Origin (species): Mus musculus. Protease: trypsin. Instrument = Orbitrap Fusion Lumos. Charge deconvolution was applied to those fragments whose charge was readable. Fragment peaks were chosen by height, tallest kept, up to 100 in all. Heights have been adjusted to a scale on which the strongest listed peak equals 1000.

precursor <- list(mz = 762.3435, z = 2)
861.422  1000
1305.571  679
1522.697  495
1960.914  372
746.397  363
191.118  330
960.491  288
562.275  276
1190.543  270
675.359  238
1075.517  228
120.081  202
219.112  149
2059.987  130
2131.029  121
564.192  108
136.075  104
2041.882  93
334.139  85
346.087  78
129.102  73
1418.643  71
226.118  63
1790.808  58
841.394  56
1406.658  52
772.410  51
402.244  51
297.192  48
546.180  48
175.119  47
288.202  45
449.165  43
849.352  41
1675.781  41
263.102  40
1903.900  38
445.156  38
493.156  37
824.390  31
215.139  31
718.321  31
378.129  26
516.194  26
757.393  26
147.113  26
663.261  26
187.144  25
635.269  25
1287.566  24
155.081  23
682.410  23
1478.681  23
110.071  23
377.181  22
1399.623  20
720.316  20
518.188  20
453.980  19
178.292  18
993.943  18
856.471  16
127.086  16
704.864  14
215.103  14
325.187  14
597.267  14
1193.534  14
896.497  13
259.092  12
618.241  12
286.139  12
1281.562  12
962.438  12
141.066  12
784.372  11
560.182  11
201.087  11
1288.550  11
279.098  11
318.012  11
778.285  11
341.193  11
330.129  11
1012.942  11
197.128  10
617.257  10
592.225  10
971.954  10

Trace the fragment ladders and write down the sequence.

Given a precursor m/z of 762.3435 and a charge of 2+, the neutral mass equals 1522.672 Da.

y series, read from the C-terminus, starting from water plus a proton (19.018):
y1 175.119: +156.101 = R
y2 288.202: +113.083 = L/I
y3 402.244: +114.042 = N
y4 562.275: +160.031 = C(+57.02)
y5 675.359: +113.084 = L/I
y6 746.397: +71.038 = A
y7 861.422: +115.025 = D
y8 960.491: +99.069 = V
y9 1075.517: +115.026 = D
y10 1190.543: +115.026 = tentatively D
y11 1305.571: +115.028 = D
The gap from the last y ion to the whole peptide (MH+) is 218.11, which corresponds to a gap, perhaps A + F

b ladder, starting at 1.007 for a proton, read from the N-terminus:
b2 219.112: +218.105 = a gap, perhaps A + F
b3 334.139: +115.027 = D
b4 449.165: +115.026 = tentatively D
b5 564.192: +115.027 = D
b6 663.261: +99.069 = V
b7 778.285: +115.024 = D

Partial sequence: <218.105>D<115.026>DVDALC[Carbamidomethyl]NLR. I and L are not distinguished.

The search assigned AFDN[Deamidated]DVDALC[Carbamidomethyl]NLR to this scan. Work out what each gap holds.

218.105: AF, 218.106 by calculation
115.026: N[Deamidated], 115.027 by calculation
The whole peptide comes to 1522.672 Da, against 1522.672 measured.

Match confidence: 99%
What each peak is: 861.422 y7; 1305.571 y11; 746.397 y6; 191.118 a2; 960.491 y8; 562.275 y4; 1190.543 y10; 675.359 y5; 1075.517 y9; 120.081 imm. F; 219.112 b2; 564.192 b5; 334.139 b3; 346.087 internal DN[Deamidated]D; 402.244 y3; 546.180 b5-H2O; 175.119 y1; 288.202 y2; 449.165 b4; 263.102 internal FD; 445.156 internal DN[Deamidated]DV; 493.156 internal FDN[Deamidated]D; 378.129 internal FDN[Deamidated]; 663.261 b6; 635.269 a6; 1287.566 y11-H2O; 215.103 internal DV; 286.139 internal VDA; 1288.550 y11-NH3; 778.285 b7; 330.129 internal N[Deamidated]DV